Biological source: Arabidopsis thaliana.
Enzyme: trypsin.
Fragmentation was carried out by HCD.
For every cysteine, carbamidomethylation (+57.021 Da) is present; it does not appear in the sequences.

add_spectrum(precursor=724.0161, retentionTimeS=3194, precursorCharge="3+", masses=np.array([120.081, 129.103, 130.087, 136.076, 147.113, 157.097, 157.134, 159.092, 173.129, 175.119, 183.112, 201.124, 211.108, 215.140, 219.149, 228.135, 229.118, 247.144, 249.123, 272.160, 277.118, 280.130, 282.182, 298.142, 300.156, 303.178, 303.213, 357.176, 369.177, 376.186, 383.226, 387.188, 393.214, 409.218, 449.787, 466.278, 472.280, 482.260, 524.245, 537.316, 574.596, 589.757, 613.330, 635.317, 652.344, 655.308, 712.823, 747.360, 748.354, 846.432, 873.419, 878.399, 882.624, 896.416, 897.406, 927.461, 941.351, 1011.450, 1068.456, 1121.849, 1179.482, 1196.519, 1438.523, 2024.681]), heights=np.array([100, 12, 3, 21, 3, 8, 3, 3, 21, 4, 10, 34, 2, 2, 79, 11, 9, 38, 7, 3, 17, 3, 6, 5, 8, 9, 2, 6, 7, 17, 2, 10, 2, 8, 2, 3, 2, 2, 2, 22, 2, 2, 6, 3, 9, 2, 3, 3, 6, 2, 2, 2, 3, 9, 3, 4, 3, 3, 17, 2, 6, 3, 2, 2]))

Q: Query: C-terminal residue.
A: K, lysine.

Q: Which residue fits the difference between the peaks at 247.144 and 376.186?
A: Peak-to-peak difference 129.042; matches glutamate (E), residue mass 129.043.

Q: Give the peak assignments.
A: immonium F (120.08); y1-H2O (129.10); y1-NH3 (130.09); immonium Y (136.08); y1 (147.11); internal SL-CO (173.13); internal SL-H2O (183.11); internal SL (201.12); internal EV-H2O (211.11); a2 (219.15); internal EV (229.12); b2 (247.14); internal FE-CO (249.12); internal SLA (272.16); internal FE (277.12); internal LAD (300.16); y2 (303.21); internal DLQ (357.18); b3 (376.19); internal SLAD (387.19); y3 (466.28); y4 (537.32); y10-H2O^2+ (589.76); y5-NH3 (635.32); y5 (652.34); y11^2+ (655.31); y12^2+ (712.82); y7-H2O (878.40); y7 (896.42); y8 (1011.45); y9 (1068.46); y10-NH3 (1179.48); y10 (1196.52)

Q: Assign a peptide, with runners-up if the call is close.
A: VFEVSLADLQGDEDN(+0.98)AYRK (0.99)

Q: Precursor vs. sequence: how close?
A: Theoretical m/z 724.0148; mass error +1.8 ppm.

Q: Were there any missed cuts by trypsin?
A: 1 missed: after R18.

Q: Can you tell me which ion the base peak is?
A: You are looking at immonium F at m/z 120.081, which corresponds to the immonium ion of phenylalanine.